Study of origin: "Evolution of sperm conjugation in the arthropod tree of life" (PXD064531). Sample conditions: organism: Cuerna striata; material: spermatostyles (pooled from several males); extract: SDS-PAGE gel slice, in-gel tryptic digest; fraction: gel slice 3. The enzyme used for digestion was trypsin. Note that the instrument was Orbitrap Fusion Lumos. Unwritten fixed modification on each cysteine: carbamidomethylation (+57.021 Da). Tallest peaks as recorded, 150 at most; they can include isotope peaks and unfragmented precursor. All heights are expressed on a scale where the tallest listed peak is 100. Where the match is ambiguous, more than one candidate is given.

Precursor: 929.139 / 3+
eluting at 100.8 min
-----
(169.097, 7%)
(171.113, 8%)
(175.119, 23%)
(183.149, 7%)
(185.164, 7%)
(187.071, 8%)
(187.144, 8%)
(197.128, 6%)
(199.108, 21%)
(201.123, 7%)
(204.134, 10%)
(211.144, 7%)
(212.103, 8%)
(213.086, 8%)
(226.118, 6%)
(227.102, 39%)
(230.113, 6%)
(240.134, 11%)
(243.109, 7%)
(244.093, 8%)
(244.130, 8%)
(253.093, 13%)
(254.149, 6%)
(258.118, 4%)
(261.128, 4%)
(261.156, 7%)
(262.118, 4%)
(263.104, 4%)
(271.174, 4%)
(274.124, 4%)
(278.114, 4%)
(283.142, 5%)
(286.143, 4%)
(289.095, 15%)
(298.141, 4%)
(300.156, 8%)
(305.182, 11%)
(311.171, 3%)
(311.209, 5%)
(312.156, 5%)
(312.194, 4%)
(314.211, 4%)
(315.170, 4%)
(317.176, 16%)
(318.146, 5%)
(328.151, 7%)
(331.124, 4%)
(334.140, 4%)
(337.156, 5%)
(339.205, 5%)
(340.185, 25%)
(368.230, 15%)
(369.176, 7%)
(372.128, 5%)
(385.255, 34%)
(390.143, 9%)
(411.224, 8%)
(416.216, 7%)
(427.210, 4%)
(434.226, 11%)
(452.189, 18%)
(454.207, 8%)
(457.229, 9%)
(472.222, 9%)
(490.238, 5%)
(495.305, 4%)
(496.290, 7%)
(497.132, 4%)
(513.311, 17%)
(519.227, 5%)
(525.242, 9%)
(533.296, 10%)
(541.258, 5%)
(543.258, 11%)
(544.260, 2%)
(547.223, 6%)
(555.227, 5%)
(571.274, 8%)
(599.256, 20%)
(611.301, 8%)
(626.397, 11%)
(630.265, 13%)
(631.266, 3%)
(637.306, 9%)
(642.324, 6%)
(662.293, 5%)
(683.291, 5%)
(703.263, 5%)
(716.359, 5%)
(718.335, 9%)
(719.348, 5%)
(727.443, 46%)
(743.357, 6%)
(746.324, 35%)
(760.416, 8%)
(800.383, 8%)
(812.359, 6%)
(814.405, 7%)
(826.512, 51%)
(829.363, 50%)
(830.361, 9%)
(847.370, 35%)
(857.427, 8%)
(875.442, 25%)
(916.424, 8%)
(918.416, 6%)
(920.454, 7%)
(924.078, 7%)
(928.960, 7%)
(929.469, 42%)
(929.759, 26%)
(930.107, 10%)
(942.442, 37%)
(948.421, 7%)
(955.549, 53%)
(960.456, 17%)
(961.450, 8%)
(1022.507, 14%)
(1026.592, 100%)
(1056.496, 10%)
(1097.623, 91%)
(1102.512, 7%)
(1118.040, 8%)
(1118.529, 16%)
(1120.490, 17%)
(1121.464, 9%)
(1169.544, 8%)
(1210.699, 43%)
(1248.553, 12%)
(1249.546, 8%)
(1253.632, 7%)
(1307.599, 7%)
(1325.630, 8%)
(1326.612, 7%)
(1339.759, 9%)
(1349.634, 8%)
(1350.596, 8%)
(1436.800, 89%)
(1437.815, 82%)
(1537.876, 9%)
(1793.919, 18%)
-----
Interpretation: AQHDFFTICQTPELAAEVTLQPIR
Certainty: almost certain
Molecular formula: C124H193N33O38S; Calculated monoisotopic mass: 2784.3905 Da; Intensity explained: 63%; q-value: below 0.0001; Protein: Uroporphyrinogen decarboxylase (g.18077, A0A1B6GFS6); Order taken from the database: A1-H3, P22-I23
Fragment annotation: internal-TP-CO = 171.113 | y1 = 175.119 | internal-PI-CO = 183.149 | internal-TP = 199.108 | internal-VT = 201.123 | internal-PI = 211.144 | internal-QT-H2O = 212.103 | internal-QP = 226.118 | internal-PE = 227.102 | internal-QT = 230.113 | internal-HD = 253.093 | internal-DF = 263.104 | y2-NH3 = 271.174 | internal-IC = 274.124 | internal-CQ = 289.095 | internal-AEV = 300.156 | internal-TPE = 328.151 | b3 = 337.156 | internal-LQP = 339.205 | internal-PEL = 340.185 | y3-NH3 = 368.230 | y3 = 385.255 | internal-CQT = 390.143 | internal-PELA = 411.224 | b4 = 452.189 | b8-NH3(2+) = 472.222 | y4-H2O = 495.305 | y4-NH3 = 496.290 | y4 = 513.311 | b5 = 599.256 | internal-PELAAE = 611.301 | y5 = 626.397 | y6 = 727.443 | b6 = 746.324 | y14-H2O(2+) = 760.416 | y7 = 826.512 | b7-H2O = 829.363 | b7-H2O iso1 = 830.361 | b7 = 847.370 | b8-H2O = 942.442 | y8 = 955.549 | b8 = 960.456 | y9 = 1026.592 | y10 = 1097.623 | b9 = 1120.490 | y11 = 1210.699 | b10 = 1248.553 | b10 iso1 = 1249.546 | y12 = 1339.759 | y13 = 1436.800 | y13 iso1 = 1437.815 | y14 = 1537.876